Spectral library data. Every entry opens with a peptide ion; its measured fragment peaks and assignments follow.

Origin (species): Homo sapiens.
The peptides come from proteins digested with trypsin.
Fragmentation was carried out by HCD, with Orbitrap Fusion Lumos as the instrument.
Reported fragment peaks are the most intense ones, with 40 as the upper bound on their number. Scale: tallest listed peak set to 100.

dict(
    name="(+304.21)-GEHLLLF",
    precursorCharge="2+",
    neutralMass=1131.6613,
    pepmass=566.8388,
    ms2={
    110.071: (10, "immonium H"),
    120.081: (3, "immonium F"),
    178.404: 4,
    178.411: 9,
    199.180: (5, "int(LL-CO)"),
    227.175: (3, "int(LL)"),
    244.093: 1,
    263.103: 1,
    279.170: (3, "y2"),
    300.675: 13,
    314.171: 1,
    314.672: 100,
    357.217: 10,
    371.214: (49, "b4^2"),
    413.759: 4,
    427.756: (10, "b5^2"),
    431.257: 4,
    451.320: 1,
    463.283: (1, "a2"),
    491.278: (20, "b2"),
    508.341: 1,
    544.341: 7,
    600.342: (4, "a3"),
    628.337: (38, "b3"),
    691.410: 3,
    713.425: (2, "a4"),
    741.421: (5, "b4"),
    806.436: 3,
    854.505: (2, "b5"),
    934.494: 4
}
)
How sure: good

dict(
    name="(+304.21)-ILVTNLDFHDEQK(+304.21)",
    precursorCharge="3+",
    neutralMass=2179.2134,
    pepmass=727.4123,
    ms2={
    110.071: (40, "immonium H"),
    120.081: (17, "immonium F"),
    178.406: 100,
    178.413: 34,
    230.170: 15,
    253.093: (12, "int(HD)"),
    285.134: (12, "int(FH)"),
    305.214: (15, "whole tag"),
    388.288: 7,
    390.303: (12, "a1"),
    400.161: (7, "int(DFH)"),
    418.299: (37, "b1"),
    451.320: (40, "y1"),
    480.757: (27, "y5^2"),
    531.383: (30, "b2"),
    539.315: 7,
    554.291: (11, "y6^2"),
    554.793: (12, "y6^2 13C"),
    579.378: (19, "y2"),
    630.451: (34, "b3"),
    686.383: 7,
    690.410: (9, "y3-H2O"),
    708.421: (27, "y3"),
    721.741: (8, "prec-NH3^3"),
    731.499: (13, "b4"),
    736.907: (13, "b10^2"),
    737.409: (14, "b10^2 13C"),
    801.929: 7,
    806.477: 7,
    823.448: (50, "y4"),
    845.541: (17, "b5"),
    882.468: 7,
    960.507: (13, "y5"),
    1010.546: 10,
    1011.048: 15,
    1012.553: 10,
    1073.652: (44, "b7"),
    1220.720: (13, "b8"),
    1221.723: (16, "b8 13C"),
    1222.603: (7, "y7")
}
)
How sure: firm